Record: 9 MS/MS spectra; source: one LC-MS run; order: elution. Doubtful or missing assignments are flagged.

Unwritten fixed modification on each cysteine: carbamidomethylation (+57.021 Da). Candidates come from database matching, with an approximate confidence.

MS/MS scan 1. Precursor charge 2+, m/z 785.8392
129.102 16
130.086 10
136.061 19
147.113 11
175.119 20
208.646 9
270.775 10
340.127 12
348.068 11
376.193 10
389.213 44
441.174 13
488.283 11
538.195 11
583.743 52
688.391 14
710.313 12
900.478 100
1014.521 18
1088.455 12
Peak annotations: 147.113: y1 | 389.213: y3 | 488.283: y4 | 688.391: y6 | 900.478: y8 | 1014.521: y9 | 129.102: y1-18 | 130.086: y1-17
Candidate: SSS(ph)NTNPDSLVNQK
Chance of being right: 0.35
Competing matches: SS(ph)SNTNPDSLVNQK (0.30); S(ph)SSNTNPDSLVNQK (0.15); SSSNT(ph)NPDSLVNQK (0.10)
The doubt is over which residue is modified.

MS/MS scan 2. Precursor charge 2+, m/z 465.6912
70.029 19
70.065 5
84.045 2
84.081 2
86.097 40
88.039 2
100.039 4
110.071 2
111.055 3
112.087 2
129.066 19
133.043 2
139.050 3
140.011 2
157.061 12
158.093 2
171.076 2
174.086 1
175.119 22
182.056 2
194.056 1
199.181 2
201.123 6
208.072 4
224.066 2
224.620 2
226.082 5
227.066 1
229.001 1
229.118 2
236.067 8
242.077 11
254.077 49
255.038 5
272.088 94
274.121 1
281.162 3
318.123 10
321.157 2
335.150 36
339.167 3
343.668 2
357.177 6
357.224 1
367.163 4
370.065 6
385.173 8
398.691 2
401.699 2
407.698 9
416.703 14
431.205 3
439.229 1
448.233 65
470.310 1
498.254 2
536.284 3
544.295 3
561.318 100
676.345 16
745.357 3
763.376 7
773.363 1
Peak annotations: 175.119: y1 | 335.150: y2 | 448.233: y3 | 561.318: y4 | 281.162: y4^2+ | 676.345: y5 | 763.376: y6 | 255.038: b2 | 370.065: b3 | 158.093: y1-17 | 318.123: y2-17 | 431.205: y3-17 | 544.295: y4-17 | 157.061: b2-98 | 272.088: b3-98 | 385.173: b4-98 | 498.254: b5-98 | 140.011: a1 | 416.703: p-98^2+ | 201.123: DL-28 internal | 229.118: DL internal | 274.121: LC internal | 86.097: Imm-L/I | 88.039: Imm-D | 112.087: Imm-R-17 | 133.043: Imm-C(cam)
Candidate: S(ph)SDLLCR
Chance of being right: 0.80
Competing matches: SS(ph)DLLCR (0.20)
The doubt is over which residue is modified.

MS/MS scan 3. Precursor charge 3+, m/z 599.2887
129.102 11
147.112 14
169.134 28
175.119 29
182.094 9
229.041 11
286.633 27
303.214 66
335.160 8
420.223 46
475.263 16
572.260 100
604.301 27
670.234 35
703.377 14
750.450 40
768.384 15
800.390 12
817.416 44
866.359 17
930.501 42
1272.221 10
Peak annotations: 175.119: y1 | 303.214: y2 | 475.263: y4 | 604.301: y5 | 703.377: y6 | 817.416: y7 | 930.501: y8 | 670.234: b5 | 866.359: b7 | 800.390: y7-17 | 572.260: b5-98 | 286.633: b5-98^2+ | 335.160: b6-98^2+ | 768.384: b7-98
Candidate: RSMS(ph)QPVLNVEGDKR
Chance of being right: 0.50
Competing matches: RS(ph)MSQPVLNVEGDKR (0.45)
The doubt is over which residue is modified.

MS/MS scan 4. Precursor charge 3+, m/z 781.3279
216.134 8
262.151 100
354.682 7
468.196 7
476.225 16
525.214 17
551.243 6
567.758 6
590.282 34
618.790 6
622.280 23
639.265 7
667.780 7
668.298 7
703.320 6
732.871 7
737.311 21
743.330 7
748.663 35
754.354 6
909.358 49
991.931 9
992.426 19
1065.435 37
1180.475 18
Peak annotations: 262.151: y2 | 551.243: y5 | 622.280: y6 | 737.311: y7 | 909.358: y9 | 1065.435: y11 | 1180.475: y12 | 468.196: b6^2+ | 525.214: b7^2+ | 639.265: b9^2+ | 667.780: b10^2+ | 354.682: b5-98^2+ | 476.225: b7-98^2+ | 590.282: b9-98^2+ | 618.790: b10-98^2+ | 754.354: b13-98^2+ | 991.931: b18-98^2+ | 748.663: p-98^3+ | 992.426: b18-98^2+ isotope
Candidate: RRYS(ph)YENIDGVGDDASSDSR
Chance of being right: 0.99

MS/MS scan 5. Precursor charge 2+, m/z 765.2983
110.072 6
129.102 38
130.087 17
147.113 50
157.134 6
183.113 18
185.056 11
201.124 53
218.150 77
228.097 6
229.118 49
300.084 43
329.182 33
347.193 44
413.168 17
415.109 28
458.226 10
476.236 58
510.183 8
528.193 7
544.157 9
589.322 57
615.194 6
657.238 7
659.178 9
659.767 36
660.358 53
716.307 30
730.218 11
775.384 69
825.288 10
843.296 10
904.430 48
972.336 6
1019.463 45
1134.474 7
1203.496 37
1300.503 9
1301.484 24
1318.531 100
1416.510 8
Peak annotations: 147.113: y1 | 218.150: y2 | 347.193: y3 | 476.236: y4 | 589.322: y5 | 660.358: y6 | 775.384: y7 | 904.430: y8 | 1019.463: y9 | 1134.474: y10 | 1301.484: y11 | 1416.510: y12 | 229.118: b2 | 129.102: y1-18 | 130.087: y1-17 | 329.182: y3-18 | 458.226: y4-18 | 1203.496: y11-98 | 1318.531: y12-98 | 659.767: y12-98^2+ | 413.168: b4-98 | 528.193: b5-98 | 657.238: b6-98 | 843.296: b8-98 | 201.124: a2 | 716.307: p-98^2+
Candidate: IDS(ph)DDEDALEEAK
Chance of being right: 0.99

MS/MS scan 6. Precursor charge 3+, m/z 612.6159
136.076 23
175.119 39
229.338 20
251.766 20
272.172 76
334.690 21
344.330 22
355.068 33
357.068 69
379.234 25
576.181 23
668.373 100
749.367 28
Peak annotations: 175.119: y1 | 668.373: y6 | 334.690: y6^2+ | 576.181: b5 | 379.234: LPPA internal | 136.076: Imm-Y
Candidate: HGS(ph)VDYSQTLPPAIDR
Chance of being right: 0.45
Competing matches: HGSVDY(ph)SQTLPPAIDR (0.05); anything else (0.50)
The doubt is over which residue is modified.

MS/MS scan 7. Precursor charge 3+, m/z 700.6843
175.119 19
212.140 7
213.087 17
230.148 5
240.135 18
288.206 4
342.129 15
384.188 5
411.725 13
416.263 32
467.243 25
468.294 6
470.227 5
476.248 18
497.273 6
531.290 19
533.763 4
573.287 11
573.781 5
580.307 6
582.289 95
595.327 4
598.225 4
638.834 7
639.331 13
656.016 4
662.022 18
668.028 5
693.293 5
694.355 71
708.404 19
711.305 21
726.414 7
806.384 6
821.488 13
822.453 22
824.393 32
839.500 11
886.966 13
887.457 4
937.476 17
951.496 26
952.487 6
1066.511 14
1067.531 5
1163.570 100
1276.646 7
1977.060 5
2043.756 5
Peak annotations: 175.119: y1 | 288.206: y2 | 416.263: y3 | 531.290: y4 | 694.355: y5 | 822.453: y6 | 411.725: y6^2+ | 951.496: y7 | 476.248: y7^2+ | 1066.511: y8 | 533.763: y8^2+ | 1163.570: y9 | 582.289: y9^2+ | 1276.646: y10 | 638.834: y10^2+ | 230.148: b2 | 598.225: b5 | 711.305: b6 | 824.393: b7 | 937.476: b8 | 467.243: y7-18^2+ | 573.287: y9-18^2+ | 573.781: y9-17^2+ | 886.966: y15-98^2+ | 212.140: b2-18 | 693.293: b6-18 | 726.414: b7-98 | 806.384: b7-18 | 839.500: b8-98 | 668.028: p-98^3+ | 213.087: PD internal | 342.129: PDE internal | 470.227: PDEK internal
Candidate: KTS(ph)NSLLLPDEKYDQIR
Chance of being right: 0.75
Competing matches: KTSNS(ph)LLLPDEKYDQIR (0.20)
The doubt is over which residue is modified.

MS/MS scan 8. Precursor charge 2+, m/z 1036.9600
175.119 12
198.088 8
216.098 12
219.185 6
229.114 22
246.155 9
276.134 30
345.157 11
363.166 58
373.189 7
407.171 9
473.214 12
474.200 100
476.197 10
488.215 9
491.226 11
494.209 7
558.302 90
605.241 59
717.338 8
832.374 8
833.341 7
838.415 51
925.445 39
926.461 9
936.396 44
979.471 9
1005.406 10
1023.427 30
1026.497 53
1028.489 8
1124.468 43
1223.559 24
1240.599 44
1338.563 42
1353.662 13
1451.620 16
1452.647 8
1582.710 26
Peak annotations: 175.119: y1 | 246.155: y2 | 558.302: y5 | 936.396: y8 | 1023.427: y9 | 1124.468: y10 | 1223.559: y11 | 1338.563: y12 | 1582.710: y14 | 216.098: b2 | 363.166: b3 | 491.226: b4 | 838.415: y8-98 | 925.445: y9-98 | 1005.406: y9-18 | 1026.497: y10-98 | 1240.599: y12-98 | 1353.662: y13-98 | 198.088: b2-18 | 345.157: b3-18 | 473.214: b4-18 | 474.200: b4-17 | 605.241: b5-17 | 717.338: b6-18 | 832.374: b7-18 | 833.341: b7-17 | 276.134: FQ internal | 373.189: QMI internal | 488.215: QMID internal | 494.209: SFQM internal
Candidate: QSFQMIDVTSPNS(ph)PNTAR
Chance of being right: 0.99

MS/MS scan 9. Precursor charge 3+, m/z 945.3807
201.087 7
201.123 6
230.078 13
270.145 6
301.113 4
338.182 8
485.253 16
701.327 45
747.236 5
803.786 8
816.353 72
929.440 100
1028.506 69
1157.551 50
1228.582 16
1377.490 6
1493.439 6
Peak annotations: 338.182: y2 | 485.253: y3 | 701.327: y5 | 816.353: y6 | 929.440: y7 | 1028.506: y8 | 1157.551: y9 | 1228.582: y10 | 201.123: b2 | 1377.490: b12 | 803.786: b14^2+ | 270.145: b3-98 | 201.087: AE internal | 230.078: ND internal | 301.113: NDA internal
Candidate: ISS(ph)PAHSDEEDENDAEVIDSEFYR
Chance of being right: 0.70
Competing matches: ISSPAHS(ph)DEEDENDAEVIDSEFYR (0.15); anything else (0.15)
The doubt is over which residue is modified.

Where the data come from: Sample from Caenorhabditis elegans. Recorded for this sample: material: whole animals, neuronal proteins labelled by TurboID; genotype: pan-neuronal pkc-1(A160E) gain of function; pan-neuronal TurboID; time: young adult; extract: streptavidin-enriched proteins, phosphopeptides. enzyme=trypsin. Recorded with HCD fragmentation (instrument: Q Exactive HF).